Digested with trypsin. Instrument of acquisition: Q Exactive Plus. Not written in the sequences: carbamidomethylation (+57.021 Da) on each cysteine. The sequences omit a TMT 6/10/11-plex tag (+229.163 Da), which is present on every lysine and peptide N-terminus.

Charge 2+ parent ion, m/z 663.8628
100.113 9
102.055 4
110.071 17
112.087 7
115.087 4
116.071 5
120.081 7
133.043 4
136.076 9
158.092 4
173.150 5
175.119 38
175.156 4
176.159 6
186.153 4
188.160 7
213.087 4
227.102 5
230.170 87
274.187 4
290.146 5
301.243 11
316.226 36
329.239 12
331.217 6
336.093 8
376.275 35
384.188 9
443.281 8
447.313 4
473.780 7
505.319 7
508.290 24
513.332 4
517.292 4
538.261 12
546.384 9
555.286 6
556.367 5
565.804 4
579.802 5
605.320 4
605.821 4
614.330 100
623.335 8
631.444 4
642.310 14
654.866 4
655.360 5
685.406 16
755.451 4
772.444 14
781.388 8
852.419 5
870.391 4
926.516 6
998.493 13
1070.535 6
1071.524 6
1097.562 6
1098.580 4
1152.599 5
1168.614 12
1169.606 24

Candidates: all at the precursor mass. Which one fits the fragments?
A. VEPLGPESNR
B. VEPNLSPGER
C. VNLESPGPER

Which one? C, VNLESPGPER.

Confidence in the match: confident, 99%
Ion assignments:
102.06: immonium E
112.09: immonium R-NH3
158.09: y1-NH3
175.12: y1
230.17: cleaved tag
301.24: a1
329.24: b1
384.19: y3-NH3
443.28: b2
538.26: y5-NH3
555.29: y5
556.37: b3
642.31: y6
654.87: parent-H2O++
655.36: parent-NH3++
685.41: b4
772.44: b5
926.52: b7
998.49: y9
1152.60: b9